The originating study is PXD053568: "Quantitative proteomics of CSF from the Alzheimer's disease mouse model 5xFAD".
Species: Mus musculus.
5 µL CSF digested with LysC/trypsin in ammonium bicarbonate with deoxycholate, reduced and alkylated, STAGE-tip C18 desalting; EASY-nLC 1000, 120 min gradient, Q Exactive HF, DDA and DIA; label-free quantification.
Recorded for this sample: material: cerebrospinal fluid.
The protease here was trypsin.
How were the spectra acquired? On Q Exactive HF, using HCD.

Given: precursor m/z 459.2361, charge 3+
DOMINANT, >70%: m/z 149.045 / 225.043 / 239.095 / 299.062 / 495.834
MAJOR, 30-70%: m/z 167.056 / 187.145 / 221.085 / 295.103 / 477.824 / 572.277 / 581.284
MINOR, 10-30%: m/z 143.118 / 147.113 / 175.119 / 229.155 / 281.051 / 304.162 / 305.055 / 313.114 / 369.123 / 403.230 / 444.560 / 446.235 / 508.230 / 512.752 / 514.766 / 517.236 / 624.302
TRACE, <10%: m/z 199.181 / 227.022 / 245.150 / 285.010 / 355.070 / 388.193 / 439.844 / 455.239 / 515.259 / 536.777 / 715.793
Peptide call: TLHDQLVLAAEK, carrying a calcium ion in place of two protons (+37.947 Da) at an undetermined site
Conf.: outside chance, 25%
Observed mass: 1374.686 Da
Matched peaks: {"y1 +K": 147.113, "y9(2+)": 512.752, "y10(2+) +H": 581.284, "b9(2+)": 515.259, "y10-H2O(2+)": 572.277, "a2": 187.145}